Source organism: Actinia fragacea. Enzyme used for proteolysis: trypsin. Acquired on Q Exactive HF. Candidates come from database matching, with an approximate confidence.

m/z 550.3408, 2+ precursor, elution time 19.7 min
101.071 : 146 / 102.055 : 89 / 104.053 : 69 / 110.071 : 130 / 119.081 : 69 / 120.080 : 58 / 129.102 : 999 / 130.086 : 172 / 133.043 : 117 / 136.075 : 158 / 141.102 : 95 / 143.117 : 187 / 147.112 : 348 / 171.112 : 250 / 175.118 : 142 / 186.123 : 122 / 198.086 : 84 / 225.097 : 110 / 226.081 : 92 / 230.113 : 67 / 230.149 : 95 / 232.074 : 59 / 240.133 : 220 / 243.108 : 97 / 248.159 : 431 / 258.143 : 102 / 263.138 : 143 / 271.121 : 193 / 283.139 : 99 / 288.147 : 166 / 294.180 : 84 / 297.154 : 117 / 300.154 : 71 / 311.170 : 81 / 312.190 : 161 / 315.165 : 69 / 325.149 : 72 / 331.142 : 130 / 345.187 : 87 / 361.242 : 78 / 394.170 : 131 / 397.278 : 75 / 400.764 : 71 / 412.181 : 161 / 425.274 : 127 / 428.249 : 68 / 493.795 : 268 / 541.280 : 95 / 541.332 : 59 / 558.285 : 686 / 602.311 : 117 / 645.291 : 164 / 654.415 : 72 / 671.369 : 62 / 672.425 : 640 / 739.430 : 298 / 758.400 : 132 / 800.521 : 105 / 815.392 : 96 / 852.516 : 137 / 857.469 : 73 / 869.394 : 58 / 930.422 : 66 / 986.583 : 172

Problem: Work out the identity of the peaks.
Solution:
imm E: 102.06
y1-H2O: 129.10
y1-NH3: 130.09
a2: 143.12
y1: 147.11
b2: 171.11
y2-H2O: 230.15
y2: 248.16
internal PTL-H2O: 294.18
internal GEK-H2O: 297.15
b3: 300.15
internal PTL: 312.19
internal GEK: 315.17
y3: 361.24
y7++: 400.76
internal PTLI: 425.27
b4: 428.25
y9++: 493.80
p-H2O++: 541.33
y6-H2O: 654.42
y6: 672.43
b7: 739.43
y7: 800.52
b8: 852.52
y9: 986.58

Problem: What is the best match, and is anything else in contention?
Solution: IGEKPTLITK (0.99)

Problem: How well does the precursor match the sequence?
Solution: The m/z calculates to 550.3397, so the error is +2.0 ppm.

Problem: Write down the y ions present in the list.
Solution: y1, y2, y3, y6, y7 and y9.

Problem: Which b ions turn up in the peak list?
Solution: b2, b3, b4, b7 and b8.